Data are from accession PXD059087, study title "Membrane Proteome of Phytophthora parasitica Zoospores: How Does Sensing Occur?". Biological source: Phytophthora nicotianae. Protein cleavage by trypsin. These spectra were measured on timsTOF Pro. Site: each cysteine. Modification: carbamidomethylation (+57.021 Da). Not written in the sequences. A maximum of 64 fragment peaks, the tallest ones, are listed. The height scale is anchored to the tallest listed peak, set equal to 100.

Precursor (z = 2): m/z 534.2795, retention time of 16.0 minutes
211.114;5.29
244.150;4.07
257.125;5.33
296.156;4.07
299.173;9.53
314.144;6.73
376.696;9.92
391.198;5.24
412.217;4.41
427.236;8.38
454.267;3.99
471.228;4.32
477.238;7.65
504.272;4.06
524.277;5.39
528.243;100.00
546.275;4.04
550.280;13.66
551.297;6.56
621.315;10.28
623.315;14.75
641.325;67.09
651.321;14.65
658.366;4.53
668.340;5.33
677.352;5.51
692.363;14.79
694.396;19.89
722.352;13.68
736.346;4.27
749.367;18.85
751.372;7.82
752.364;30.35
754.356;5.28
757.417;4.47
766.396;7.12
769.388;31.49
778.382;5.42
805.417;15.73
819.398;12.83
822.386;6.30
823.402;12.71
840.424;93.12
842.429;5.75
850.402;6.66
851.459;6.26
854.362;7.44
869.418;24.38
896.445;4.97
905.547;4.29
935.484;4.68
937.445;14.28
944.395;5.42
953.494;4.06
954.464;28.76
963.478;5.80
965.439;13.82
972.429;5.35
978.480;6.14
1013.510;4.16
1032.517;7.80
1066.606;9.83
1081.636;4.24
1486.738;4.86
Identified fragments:
- y2, 257.125
- y4, 471.228
- y5, 528.243
- y6, 641.325
- y7, 769.388
- y8, 840.424
- y9, 954.464
- b3, 299.173
- b4, 427.236
- y6-H2O, 623.315
- y7-H2O, 751.372
- y7-NH3, 752.364
- y8-NH3, 823.402
- y9-NH3, 937.445
Top hit: LNAQIGVDTH
Conf.: secure, 99%
Mods: none
Elemental formula: C45H74N14O16
Monoisotopic mass: 1066.5407 Da
Error: +3.5 ppm
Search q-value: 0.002